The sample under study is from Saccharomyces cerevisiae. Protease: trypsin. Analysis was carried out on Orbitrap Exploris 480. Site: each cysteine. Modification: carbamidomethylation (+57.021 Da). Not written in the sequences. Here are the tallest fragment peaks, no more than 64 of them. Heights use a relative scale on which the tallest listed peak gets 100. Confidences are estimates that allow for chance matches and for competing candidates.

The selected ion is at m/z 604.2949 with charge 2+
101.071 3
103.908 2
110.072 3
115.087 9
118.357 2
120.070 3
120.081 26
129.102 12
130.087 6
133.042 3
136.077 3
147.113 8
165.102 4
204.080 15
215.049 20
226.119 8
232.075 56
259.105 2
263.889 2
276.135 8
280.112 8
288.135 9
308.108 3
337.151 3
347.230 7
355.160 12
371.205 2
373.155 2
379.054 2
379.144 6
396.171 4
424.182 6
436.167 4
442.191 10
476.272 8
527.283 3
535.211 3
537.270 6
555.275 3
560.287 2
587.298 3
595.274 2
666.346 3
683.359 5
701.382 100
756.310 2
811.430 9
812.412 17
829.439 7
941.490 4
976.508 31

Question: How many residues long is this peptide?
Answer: The peptide is 10 residues long.

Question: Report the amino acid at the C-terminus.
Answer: Lysine, K.

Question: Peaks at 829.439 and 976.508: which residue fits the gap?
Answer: Peak-to-peak difference 147.069; matches phenylalanine (F), residue mass 147.068.

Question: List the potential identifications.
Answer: ACFQPQESIK 99%

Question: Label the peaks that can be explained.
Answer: 101.071 Q immonium, 120.081 F immonium, 129.102 y1-H2O, 130.087 y1-NH3, 133.042 C(cam) immonium, 147.113 y1, 204.080 a2, 226.119 int(QP), 232.075 b2, 276.135 int(FQ), 280.112 int(CF-CO), 308.108 int(CF), 337.151 int(PQE-H2O), 347.230 y3, 355.160 int(PQE), 379.144 b3, 436.167 int(CFQ), 442.191 int(PQES), 476.272 y4, 555.275 int(PQESI), 587.298 y5-NH3, 701.382 y6, 811.430 y7-H2O, 812.412 y7-NH3, 829.439 y7, 976.508 y8

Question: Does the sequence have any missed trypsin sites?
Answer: No, none.

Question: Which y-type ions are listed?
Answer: y1, y3, y4, y6, y7 and y8.

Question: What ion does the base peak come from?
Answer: m/z 701.382 is labelled y6, which refers to the last 6 residues (PQESIK), charge 1+.

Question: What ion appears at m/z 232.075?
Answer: The peak at m/z 232.075 is assigned to b2, which represents the first 2 residues (AC), charge 1+.